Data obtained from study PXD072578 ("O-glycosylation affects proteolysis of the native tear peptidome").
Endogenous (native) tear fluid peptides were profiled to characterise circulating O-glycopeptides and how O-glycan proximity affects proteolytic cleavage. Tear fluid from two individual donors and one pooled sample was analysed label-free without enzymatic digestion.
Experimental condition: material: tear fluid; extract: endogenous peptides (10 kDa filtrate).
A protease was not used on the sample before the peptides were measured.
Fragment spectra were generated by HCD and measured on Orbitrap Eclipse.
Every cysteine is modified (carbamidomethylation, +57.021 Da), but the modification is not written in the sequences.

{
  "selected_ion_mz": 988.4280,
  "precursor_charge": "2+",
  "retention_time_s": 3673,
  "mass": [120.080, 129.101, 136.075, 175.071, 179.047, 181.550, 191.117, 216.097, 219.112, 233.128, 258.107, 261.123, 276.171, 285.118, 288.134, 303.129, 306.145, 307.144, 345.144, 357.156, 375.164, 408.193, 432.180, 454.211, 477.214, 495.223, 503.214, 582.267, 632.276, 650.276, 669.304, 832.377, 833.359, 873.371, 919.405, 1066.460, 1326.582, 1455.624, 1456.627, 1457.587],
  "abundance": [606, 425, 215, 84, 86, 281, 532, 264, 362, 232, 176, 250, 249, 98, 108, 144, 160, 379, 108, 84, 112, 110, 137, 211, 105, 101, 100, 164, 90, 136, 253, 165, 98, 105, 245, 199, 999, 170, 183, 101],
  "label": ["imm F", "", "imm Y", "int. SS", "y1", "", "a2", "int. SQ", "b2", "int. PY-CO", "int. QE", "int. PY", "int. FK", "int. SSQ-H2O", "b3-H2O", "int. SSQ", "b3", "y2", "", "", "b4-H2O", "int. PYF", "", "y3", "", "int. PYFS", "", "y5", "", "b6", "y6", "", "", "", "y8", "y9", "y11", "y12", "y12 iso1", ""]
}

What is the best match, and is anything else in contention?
{"AFSSQEPYFSYSGAFKC": "almost certain, 99%"}

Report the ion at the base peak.
The signal at m/z 1326.582 is annotated y11: the last 11 residues (PYFSYSGAFKC), charge 1+.

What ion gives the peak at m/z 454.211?
m/z 454.211 is due to y3, that is, the last 3 residues (FKC), charge 1+.